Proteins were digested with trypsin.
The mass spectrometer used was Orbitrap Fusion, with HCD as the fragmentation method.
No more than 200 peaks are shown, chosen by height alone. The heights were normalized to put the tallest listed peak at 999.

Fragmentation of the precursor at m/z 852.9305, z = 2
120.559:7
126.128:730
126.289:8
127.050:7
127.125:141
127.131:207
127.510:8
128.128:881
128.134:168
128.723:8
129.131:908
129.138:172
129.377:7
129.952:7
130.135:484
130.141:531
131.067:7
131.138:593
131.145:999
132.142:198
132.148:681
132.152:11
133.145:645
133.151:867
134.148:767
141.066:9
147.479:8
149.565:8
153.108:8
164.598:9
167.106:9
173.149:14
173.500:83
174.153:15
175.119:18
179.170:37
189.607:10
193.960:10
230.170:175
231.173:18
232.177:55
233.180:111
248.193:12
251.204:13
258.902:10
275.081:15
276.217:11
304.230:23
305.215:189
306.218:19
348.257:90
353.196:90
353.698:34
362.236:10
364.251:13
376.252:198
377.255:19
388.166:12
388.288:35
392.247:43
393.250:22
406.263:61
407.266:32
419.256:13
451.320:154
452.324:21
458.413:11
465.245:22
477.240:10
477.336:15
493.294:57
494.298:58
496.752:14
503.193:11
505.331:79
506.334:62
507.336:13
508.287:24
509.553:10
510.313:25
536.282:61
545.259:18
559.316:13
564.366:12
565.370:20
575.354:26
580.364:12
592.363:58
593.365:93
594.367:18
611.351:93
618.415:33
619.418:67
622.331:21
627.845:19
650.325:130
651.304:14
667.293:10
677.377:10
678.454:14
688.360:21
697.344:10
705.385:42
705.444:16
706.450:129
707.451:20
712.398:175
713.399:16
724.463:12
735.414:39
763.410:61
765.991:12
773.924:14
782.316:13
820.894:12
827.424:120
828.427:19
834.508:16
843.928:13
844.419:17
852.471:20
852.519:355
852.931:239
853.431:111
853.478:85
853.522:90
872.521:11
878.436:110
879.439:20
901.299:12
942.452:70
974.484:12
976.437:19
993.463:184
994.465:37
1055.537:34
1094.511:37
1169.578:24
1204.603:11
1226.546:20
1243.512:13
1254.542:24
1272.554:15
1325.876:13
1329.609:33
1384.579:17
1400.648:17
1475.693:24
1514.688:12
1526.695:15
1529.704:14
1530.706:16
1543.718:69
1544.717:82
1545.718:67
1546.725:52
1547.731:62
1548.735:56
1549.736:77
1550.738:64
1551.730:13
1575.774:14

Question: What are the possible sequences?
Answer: (+304.21)-AC(+57.02)NLDDTC(+57.02)K(+304.21)
Est. probability: 99%
Also possible: nothing close

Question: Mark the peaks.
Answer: 126.128 tag reporter, 127.125 tag reporter, 127.131 tag reporter, 128.128 tag reporter, 128.134 tag reporter, 129.131 tag reporter, 129.138 tag reporter, 130.135 tag reporter, 130.141 tag reporter, 131.138 tag reporter, 131.145 tag reporter, 132.142 tag reporter, 132.148 tag reporter, 132.152 tag reporter, 133.145 tag reporter, 133.151 tag reporter, 134.148 tag reporter, 305.215 tag ion, 306.218 tag ion isotope, 348.257 a1, 376.252 b1, 377.255 b1 isotope, 388.166 internal C(+57.02)NL, 451.320 y1, 452.324 y1 isotope, 503.193 internal C(+57.02)NLD, 508.287 a2, 536.282 b2, 611.351 y2, 622.331 a3, 650.325 b3, 712.398 y3, 713.399 y3 isotope, 735.414 a4, 763.410 b4, 827.424 y4, 828.427 y4 isotope, 843.928 parent-H2O^2, 844.419 parent-NH3^2, 852.931 parent^2, 853.431 parent^2 isotope, 878.436 b5, 879.439 b5 isotope, 942.452 y5, 976.437 b6-NH3, 993.463 b6, 994.465 b6 isotope, 1055.537 y6, 1094.511 b7, 1169.578 y7, 1226.546 a8, 1254.542 b8, 1329.609 y8